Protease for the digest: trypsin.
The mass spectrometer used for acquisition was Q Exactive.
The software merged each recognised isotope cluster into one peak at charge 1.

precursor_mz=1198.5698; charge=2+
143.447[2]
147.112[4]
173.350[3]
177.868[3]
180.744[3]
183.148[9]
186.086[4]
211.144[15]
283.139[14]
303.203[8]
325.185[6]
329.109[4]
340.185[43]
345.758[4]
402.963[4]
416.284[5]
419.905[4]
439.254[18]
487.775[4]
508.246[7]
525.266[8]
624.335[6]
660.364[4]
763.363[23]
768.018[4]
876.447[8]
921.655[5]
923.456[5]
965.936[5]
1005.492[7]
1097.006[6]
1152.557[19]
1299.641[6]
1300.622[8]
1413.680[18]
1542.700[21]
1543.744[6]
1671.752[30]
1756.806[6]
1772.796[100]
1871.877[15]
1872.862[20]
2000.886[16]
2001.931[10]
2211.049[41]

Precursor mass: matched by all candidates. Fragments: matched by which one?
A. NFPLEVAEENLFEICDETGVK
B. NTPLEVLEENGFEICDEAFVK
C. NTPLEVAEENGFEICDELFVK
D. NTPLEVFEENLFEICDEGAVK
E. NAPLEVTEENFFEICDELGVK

Choose E, NAPLEVTEENFFEICDELGVK.

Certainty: 99%
Assigned peaks:
147.112 → y1+
183.148 → int PL-CO
186.086 → b2+
211.144 → int PL
283.139 → b3+
303.203 → y3+
340.185 → int PLE
416.284 → y4+
439.254 → int PLEV
508.246 → b5-NH3+
525.266 → b5+
624.335 → b6+
660.364 → y6+
763.363 → y7+
876.447 → y8+
1005.492 → y9+
1097.006 → y19-H2O++
1152.557 → y10+
1299.641 → y11+
1413.680 → y12+
1542.700 → y13+
1671.752 → y14+
1772.796 → y15+
1871.877 → y16+
2000.886 → y17+
2211.049 → y19+